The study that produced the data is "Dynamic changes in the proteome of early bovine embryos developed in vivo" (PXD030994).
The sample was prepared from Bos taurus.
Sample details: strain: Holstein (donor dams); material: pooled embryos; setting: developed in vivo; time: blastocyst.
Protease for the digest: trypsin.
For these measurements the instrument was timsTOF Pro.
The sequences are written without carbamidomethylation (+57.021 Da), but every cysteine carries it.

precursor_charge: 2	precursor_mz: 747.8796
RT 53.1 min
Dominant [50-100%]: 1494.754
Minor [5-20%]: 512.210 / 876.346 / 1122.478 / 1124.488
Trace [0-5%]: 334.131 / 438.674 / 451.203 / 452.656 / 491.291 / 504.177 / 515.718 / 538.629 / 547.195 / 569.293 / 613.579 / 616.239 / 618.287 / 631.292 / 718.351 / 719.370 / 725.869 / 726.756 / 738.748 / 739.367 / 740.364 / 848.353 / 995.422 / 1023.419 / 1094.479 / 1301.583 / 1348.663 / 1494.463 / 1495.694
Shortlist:
#1 RTDMENEFVIIK	probable
PTMs: none | Chemical formula: C65H107N17O21S | Monoisotopic mass: 1493.7548 Da | Matched intensity: 78% | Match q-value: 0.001
Fragment annotation: 438.674 b7++, 512.210 b8++, 616.239 b5-NH3, 618.287 b10++, 739.367 precursor-NH3++, 848.353 a7, 876.346 b7, 995.422 a8, 1023.419 b8, 1122.478 b9, 1348.663 b11, 1494.754 precursor